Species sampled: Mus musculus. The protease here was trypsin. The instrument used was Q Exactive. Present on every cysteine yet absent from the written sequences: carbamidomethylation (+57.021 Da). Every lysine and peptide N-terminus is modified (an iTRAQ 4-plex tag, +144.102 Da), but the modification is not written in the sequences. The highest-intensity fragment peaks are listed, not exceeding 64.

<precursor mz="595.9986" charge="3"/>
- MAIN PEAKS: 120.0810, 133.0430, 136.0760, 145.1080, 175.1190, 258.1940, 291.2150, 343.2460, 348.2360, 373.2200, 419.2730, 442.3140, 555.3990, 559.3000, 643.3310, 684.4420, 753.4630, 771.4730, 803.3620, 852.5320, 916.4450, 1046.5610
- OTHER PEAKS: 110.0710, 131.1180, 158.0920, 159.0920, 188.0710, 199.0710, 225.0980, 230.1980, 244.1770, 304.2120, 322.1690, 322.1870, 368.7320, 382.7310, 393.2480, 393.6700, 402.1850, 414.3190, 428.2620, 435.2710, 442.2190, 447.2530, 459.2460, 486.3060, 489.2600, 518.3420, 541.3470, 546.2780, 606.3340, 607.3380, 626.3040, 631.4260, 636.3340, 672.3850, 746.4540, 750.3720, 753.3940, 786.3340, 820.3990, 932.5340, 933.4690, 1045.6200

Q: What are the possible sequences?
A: VVVIESVLCPSHFR - 99%

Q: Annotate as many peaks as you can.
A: 643.3310 = y5; 442.3140 = b3; 803.3620 = y6; 753.4630 = b6-H2O; 175.1190 = y1; 916.4450 = y7; 555.3990 = b4; 684.4420 = b5; 120.0810 = imm F; 145.1080 = whole tag; 343.2460 = b2; 771.4730 = b6; 133.0430 = imm C(cam); 852.5320 = b7-H2O; 110.0710 = imm H; 546.2780 = y4; 225.0980 = SH internal; 626.3040 = y5-NH3; 459.2460 = y3; 322.1870 = y2; 244.1770 = b1; 322.1690 = y5++; 786.3340 = y6-NH3; 414.3190 = a3; 442.2190 = y3-NH3; 402.1850 = y6++; 393.6700 = y6-NH3++; 158.0920 = y1-NH3

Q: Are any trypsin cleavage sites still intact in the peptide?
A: Count: 0.

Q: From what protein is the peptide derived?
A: Actin-related protein 10 (Actr10, Q9QZB7), residues 89 to 102.

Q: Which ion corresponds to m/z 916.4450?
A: m/z 916.4450 is assigned as y7, that is, the last 7 residues (LCPSHFR), charge 1+.